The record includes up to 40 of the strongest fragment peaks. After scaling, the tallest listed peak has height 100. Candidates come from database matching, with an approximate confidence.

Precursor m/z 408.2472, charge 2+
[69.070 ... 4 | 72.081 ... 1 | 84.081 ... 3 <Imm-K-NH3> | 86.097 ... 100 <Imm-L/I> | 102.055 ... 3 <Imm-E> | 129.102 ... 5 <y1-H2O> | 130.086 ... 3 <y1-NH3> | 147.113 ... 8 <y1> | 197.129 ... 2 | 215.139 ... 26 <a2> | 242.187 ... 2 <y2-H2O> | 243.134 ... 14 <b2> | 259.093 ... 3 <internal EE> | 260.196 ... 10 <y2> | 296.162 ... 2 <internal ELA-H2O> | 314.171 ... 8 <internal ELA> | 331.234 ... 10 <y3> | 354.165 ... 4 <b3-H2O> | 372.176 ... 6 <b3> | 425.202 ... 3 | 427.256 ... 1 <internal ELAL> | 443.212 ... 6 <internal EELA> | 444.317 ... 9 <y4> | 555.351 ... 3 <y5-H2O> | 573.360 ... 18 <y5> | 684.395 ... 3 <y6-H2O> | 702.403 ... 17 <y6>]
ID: IEELALK
ID confidence: 0.50
Not ruled out: LEEIALK, probability 0.50
Observed mass: 814.480 Da

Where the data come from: Species sampled: Sordaria macrospora. Experimental condition: strain: R19027 (wild type); genotype: wild type; genome: PRJNA391581; material: mycelium; time: 7 days; medium: BMM liquid medium; method: trypsin digestion, pH 8. Protease for the digest: trypsin.